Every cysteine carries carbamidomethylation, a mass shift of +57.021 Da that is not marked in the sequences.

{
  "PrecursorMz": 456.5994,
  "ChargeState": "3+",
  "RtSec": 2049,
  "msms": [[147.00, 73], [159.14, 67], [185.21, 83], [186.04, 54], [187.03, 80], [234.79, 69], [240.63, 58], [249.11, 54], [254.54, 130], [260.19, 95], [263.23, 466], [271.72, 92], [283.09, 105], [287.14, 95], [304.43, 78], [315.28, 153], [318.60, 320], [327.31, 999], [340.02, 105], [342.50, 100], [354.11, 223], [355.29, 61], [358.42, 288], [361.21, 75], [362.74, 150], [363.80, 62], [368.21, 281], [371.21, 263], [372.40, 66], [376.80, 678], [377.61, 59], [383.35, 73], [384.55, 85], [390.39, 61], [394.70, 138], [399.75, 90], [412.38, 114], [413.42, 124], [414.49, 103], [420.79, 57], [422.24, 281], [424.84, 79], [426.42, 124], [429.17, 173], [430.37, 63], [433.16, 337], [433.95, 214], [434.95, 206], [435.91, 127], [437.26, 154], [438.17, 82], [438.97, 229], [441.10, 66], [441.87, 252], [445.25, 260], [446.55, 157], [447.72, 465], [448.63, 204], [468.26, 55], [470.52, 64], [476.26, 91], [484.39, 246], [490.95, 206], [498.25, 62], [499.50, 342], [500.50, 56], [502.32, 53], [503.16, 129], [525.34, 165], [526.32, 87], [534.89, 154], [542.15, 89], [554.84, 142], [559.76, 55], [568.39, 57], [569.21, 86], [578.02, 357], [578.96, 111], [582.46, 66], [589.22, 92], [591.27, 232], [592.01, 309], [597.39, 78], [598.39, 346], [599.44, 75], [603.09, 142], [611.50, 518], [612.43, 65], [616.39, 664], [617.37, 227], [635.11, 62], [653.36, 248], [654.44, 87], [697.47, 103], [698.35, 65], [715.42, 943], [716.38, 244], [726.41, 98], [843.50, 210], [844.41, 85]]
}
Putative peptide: GKANPGQVNELLK
Conf.: 0.99
Molecular formula: C59H102N18O19
Calculated mass: 1366.7569 Da
Error: +14.2 ppm
Matched intensity: 44%
Bonds covered: 10 of 12
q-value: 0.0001
Observed mass: 1366.776 Da
Fragment assignments: 327.31: b7++, 715.42: y6+, 376.80: b8++, 616.39: y5+, 611.50: b12++, 263.23: b6++, 499.50: y9++, 592.01: y11++, 358.42: y6++, 422.24: y7++, 371.21: b4+, 653.36: b7+, 716.38: y6+ M+1, 617.37: y5+ M+1, 843.50: y7+, 525.34: b6+, 554.84: b11++, 260.19: y2+, 654.44: b7+ M+1, 844.41: y7+ M+1, 147.00: y1+, 372.40: b4+ M+1, 498.25: b10++, 468.26: b5+, 502.32: y4+

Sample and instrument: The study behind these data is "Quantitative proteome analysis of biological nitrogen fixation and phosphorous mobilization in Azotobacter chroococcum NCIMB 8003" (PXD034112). The sample: organism: Azotobacter chroococcum; strain: NCIMB 8003; material: cells. Cleavage enzyme: trypsin. Spectra from Orbitrap Fusion, fragmentation method CID. Fragments were measured at unit resolution, so match them within 0.5 m/z.